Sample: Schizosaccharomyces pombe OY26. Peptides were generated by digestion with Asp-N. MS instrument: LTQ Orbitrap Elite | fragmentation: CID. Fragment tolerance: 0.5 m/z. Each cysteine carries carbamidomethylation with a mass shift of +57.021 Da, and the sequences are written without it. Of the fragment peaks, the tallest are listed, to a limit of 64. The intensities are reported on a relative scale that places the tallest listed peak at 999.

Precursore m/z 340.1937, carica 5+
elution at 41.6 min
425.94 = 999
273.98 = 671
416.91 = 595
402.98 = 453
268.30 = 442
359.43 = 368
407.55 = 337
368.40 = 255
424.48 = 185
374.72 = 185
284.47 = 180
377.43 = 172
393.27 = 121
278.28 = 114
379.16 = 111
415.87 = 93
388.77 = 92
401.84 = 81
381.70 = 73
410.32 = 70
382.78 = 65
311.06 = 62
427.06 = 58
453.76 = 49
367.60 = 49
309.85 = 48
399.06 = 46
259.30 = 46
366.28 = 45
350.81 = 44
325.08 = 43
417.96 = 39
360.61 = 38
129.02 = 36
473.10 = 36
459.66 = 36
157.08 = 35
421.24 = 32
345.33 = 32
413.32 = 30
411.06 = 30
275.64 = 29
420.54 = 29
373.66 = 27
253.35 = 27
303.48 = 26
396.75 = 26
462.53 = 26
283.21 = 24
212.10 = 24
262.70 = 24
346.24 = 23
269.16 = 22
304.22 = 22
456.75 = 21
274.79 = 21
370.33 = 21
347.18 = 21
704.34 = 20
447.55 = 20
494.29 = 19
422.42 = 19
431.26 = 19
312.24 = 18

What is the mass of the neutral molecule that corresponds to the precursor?
Take the m/z, subtract 1.00728, multiply what remains by 5, and you get 1695.932 Da.

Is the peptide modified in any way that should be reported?
Negative.

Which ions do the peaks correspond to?
431.26: y3
425.94: y7++
421.24: b4
424.48: b8++
393.27: a4
377.43: y6++ or b11+++

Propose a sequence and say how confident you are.
AIHVKGQLPNAHFHK
Assignment confidence: very high
Runners-up: -